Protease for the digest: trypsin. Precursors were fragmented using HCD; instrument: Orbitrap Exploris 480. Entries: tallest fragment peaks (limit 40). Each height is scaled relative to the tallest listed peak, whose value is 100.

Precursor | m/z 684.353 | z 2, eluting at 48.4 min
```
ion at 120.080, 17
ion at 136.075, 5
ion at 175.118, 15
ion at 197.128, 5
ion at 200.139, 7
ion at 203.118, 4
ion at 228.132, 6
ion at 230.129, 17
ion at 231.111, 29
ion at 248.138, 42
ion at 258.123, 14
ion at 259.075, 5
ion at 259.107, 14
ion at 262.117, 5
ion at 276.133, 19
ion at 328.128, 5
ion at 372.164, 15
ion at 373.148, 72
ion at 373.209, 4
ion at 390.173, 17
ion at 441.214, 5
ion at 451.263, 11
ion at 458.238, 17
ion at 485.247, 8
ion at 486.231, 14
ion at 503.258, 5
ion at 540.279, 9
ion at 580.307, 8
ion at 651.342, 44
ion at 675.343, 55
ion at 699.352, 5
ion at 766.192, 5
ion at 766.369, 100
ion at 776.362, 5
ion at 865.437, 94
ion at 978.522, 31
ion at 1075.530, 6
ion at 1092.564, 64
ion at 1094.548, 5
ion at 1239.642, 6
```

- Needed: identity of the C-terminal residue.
  Arginine, written R.

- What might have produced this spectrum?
  - QFNLVDAEYLR	very strong

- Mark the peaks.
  {"y6": 766.369, "y7": 865.437, "b3-NH3": 373.148, "y9": 1092.564, "prec-H2O^2": 675.343, "y5": 651.342, "a2": 248.138, "y8": 978.522, "b2": 276.133, "Imm-F": 120.080, "b3": 390.173, "b3-H2O": 372.164, "y1": 175.118, "b4-NH3": 486.231, "b2-NH3": 259.107, "b2-H2O": 258.123, "y3": 451.263, "b4-H2O": 485.247, "y4": 580.307, "internal NL-CO": 200.139, "y9-NH3": 1075.530, "y10": 1239.642, "internal NL": 228.132, "b4": 503.258, "internal FN": 262.117, "Imm-Y": 136.075}

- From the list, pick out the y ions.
  y1, y3, y4, y5, y6, y7, y8, y9 and y10.